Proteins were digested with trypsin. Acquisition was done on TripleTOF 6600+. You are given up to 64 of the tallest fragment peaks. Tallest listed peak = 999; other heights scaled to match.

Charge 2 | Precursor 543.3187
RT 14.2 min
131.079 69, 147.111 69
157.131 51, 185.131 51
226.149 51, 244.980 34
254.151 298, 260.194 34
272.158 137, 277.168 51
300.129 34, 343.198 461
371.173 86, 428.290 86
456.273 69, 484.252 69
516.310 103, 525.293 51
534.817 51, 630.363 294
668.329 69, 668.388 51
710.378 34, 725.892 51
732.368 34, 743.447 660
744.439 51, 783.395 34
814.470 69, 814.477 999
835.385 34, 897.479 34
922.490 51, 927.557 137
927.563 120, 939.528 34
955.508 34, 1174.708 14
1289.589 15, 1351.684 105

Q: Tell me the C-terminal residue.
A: Residue: lysine (K).

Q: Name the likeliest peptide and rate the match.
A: GTIAINNAAIK (confidence 99%)

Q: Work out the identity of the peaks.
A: 131.08 -> a2; 147.11 -> y1; 254.15 -> b3-H2O; 260.19 -> y2; 272.16 -> b3; 300.13 -> NNA internal; 343.20 -> b4; 428.29 -> a5; 456.27 -> b5; 516.31 -> y5; 630.36 -> y6; 743.45 -> y7; 814.48 -> y8; 922.49 -> b10-NH3; 927.56 -> y9; 939.53 -> b10

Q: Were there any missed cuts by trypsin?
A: None present.

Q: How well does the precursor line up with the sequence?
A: Compared with the calculated m/z (543.3193), the error amounts to -1.1 ppm.

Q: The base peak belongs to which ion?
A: Identity of m/z 814.477: y8 - the last 8 residues (AINNAAIK), charge 1+.

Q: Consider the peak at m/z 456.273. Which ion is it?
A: The peak at m/z 456.273 belongs to b5, i.e. the first 5 residues (GTIAI), charge 1+.